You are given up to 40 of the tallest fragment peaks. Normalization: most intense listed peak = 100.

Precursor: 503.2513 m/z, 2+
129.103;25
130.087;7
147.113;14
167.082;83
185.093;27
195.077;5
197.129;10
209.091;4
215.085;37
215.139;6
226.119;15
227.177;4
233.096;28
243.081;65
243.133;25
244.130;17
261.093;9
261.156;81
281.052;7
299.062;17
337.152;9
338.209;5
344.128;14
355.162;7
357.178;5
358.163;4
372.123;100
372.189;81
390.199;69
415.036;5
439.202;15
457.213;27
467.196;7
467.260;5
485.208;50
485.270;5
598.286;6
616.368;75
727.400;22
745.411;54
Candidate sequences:
  Q[Deamidated]MELLENK - confident
Modified residues: deamidation on Q1; Molecular formula: C42H72N10O16S; Calculated monoisotopic mass: 1004.4848 Da; Intensity explained: 71%; Source protein: Protein HTATIP2 (HTATIP2, Q9BUP3); Taxon: Homo sapiens
Fragment assignments:
129.103	y1-H2O
130.087	y1-NH3
147.113	y1
215.139	internal EL-CO
227.177	internal LL
233.096	a2
243.081	b2-H2O
243.133	internal EL
244.130	y2-NH3
261.093	b2
261.156	y2
357.178	internal LEN
372.123	b3-H2O
372.189	y3-H2O
390.199	y3
485.208	b4-H2O
485.270	y4-H2O
598.286	b5-H2O
616.368	y5
727.400	y6-H2O
745.411	y6

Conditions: organism=Homo sapiens. Proteins were subjected to digestion with trypsin. Ion dissociation was performed by HCD.